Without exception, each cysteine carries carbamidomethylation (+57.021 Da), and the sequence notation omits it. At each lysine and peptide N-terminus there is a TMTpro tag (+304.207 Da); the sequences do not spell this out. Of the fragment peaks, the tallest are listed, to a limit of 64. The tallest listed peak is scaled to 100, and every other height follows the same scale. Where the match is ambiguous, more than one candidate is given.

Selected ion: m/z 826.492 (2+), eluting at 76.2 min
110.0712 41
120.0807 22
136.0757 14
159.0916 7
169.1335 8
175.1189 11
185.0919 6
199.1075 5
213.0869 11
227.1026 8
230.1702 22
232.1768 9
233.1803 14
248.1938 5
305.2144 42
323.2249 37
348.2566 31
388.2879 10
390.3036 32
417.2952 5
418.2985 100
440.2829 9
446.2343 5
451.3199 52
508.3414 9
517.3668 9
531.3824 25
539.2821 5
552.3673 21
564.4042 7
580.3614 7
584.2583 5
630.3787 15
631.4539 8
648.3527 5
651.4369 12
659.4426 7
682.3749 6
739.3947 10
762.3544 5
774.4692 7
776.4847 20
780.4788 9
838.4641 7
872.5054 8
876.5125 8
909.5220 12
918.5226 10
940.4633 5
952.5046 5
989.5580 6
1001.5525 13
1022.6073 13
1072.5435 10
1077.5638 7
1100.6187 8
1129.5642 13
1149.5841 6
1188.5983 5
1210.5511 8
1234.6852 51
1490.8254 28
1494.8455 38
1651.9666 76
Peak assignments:
- y1, 451.32
- y2, 552.37
- y3, 651.44
- y4, 780.48
- y5, 909.52
- y6, 1022.61
- y8, 1234.69
- b1, 418.30
- b3, 630.38
- b5, 872.51
- b6, 1001.55
- b7, 1100.62
- a1, 390.30
- parent, 1651.97
- internal-PDLEE, 584.26
- intact tag, 305.21
Sequences that fit: {"LPDLEEVTK": "99%"}
Matched intensity: 45%; Bonds covered: 7 of 8; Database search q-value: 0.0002; Source protein: Deoxyribonuclease-2-alpha (Dnase2, Q9QZK8); Position in protein: 197-205; Organism: Rattus norvegicus; Residues whose order the peaks leave open: P2-D3
Probable second peptide in the scan: ETFGVNNTVYGIDAMNPSSR (3+), giving y1 175.12, y4 446.23, b3 682.37, b4 739.39, y7 762.35, b5 838.46, b6 952.50, y11 1210.55

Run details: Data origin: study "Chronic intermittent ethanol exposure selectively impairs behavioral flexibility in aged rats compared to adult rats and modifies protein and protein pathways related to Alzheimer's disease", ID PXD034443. Species sampled: Rattus norvegicus. Sample conditions: material: hippocampus; time: aged (70 weeks old at start); tmt mix: ethanol gavage and water gavage rats; fraction: 24. Protein cleavage by trypsin. Tandem mass spectra were obtained on Q Exactive HF.